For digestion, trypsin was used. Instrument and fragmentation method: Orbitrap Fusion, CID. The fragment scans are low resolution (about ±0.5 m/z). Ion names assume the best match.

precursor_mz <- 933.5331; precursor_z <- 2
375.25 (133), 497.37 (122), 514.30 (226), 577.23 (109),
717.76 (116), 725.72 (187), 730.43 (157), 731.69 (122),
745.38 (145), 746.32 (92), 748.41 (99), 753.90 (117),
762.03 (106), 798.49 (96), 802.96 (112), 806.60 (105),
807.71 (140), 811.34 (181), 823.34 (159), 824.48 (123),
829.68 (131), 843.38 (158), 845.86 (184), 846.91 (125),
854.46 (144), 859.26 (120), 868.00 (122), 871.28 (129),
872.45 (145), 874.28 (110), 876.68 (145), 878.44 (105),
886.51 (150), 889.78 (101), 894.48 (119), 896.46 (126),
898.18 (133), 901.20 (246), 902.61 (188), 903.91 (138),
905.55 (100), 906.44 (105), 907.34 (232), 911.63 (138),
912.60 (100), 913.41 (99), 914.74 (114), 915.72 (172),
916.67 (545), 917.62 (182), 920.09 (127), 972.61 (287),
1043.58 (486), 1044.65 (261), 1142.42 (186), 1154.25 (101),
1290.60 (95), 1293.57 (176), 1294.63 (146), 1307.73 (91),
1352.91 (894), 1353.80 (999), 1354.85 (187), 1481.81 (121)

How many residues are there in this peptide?
17 residues in total.

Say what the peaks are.
y12 = 1352.91; y9 = 1043.58; y8 = 972.61; y9 iso1 = 1044.65; b5 = 514.30; b8 = 823.34; y7 = 843.38; y6 = 730.43; y15^2+ = 854.46; y3 = 375.25; b5-NH3 = 497.37; b9 = 894.48

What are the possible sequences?
SALNQPLVAEIELLEAR
Confidence in the match: confident, 99%
Could also be: none close

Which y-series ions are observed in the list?
y3, y6, y7, y8, y9, y12 and y15.

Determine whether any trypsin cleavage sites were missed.
None present.